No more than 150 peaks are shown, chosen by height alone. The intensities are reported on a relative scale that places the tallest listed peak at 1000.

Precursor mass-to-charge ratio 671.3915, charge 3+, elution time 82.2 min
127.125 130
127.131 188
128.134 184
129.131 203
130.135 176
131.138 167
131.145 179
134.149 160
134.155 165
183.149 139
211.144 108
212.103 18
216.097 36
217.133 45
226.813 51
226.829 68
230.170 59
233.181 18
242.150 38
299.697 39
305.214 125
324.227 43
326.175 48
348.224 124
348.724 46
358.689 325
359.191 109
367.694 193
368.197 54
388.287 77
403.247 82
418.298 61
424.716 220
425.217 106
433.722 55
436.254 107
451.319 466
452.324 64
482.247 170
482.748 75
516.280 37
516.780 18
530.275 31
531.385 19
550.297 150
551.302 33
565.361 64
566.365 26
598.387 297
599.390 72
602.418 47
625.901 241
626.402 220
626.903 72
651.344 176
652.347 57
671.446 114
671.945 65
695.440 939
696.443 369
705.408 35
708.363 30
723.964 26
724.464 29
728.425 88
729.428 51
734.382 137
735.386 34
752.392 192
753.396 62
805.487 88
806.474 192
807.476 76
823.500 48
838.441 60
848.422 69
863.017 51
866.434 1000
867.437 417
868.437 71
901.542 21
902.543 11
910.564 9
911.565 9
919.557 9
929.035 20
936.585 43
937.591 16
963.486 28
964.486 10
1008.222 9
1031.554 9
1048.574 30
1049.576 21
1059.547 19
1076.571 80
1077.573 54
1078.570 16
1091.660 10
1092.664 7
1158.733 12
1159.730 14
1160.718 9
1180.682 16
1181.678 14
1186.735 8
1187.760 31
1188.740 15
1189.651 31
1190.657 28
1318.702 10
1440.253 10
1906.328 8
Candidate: [+304.2071]-MNTTNPLLQPFK[+304.2071] (90%)
Modifications: a TMTpro tag on the N-terminus and a TMTpro tag on K12; Elemental formula: C79[13C]14H152N18[15N]4O24S; Precursor error: +5.2 ppm; Share of listed intensity explained: 70%; Protein match: Peptidyl-dipeptidase (dcp, Q6MII6); Species: Bdellovibrio bacteriovorus; Observed mass: 2011.153 Da; Order not fixed by the main ion series: none
Peaks accounted for: 866.434 -> b5; 695.440 -> y3; 451.319 -> y1; 867.437 -> b5 isotope; 696.443 -> y3 isotope; 598.387 -> y2; 129.131 -> tag reporter; 806.474 -> y4-NH3; 752.392 -> b4; 127.131 -> tag reporter; 128.134 -> tag reporter; 131.145 -> tag reporter; 130.135 -> tag reporter; 651.344 -> b3; 131.138 -> tag reporter; 134.155 -> tag reporter; 134.149 -> tag reporter; 550.297 -> b2; 183.149 -> PL-CO internal; 734.382 -> b4-H2O; 127.125 -> tag reporter; 305.214 -> intact tag; 348.224 -> y3++; 211.144 -> PL internal; 436.254 -> b1; 805.487 -> y4-H2O; 1076.571 -> b7; 807.476 -> y4-NH3 isotope; 599.390 -> y2 isotope; 868.437 -> b5 2nd isotope; 848.422 -> b5-H2O; 452.324 -> y1 isotope; 753.396 -> b4 isotope; 838.441 -> a5; 652.347 -> b3 isotope; 1077.573 -> b7 isotope; 823.500 -> y4; 348.724 -> y3++ isotope; 936.585 -> y5; 324.227 -> PLL internal; 299.697 -> y2++; 242.150 -> LQ internal; 216.097 -> NT internal; 735.386 -> b4-H2O isotope; 551.302 -> b2 isotope; 1189.651 -> b8; 1048.574 -> a7; 963.486 -> b6; 1190.657 -> b8 isotope; 1049.576 -> a7 isotope; 1059.547 -> b7-NH3; 212.103 -> NP internal; 937.591 -> y5 isotope; 1078.570 -> b7 2nd isotope; 964.486 -> b6 isotope; 919.557 -> y5-NH3

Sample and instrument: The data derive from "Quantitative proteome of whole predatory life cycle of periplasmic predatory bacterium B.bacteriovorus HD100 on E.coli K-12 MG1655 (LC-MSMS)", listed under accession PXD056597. Organism: Bdellovibrio bacteriovorus HD100. Sample details: strain: HD100 and K-12 MG1655; material: cell pellet; genotype: wild type; medium: Ca/HEPES buffer. Peptides were produced with trypsin as the protease. Acquired on Orbitrap Fusion Lumos.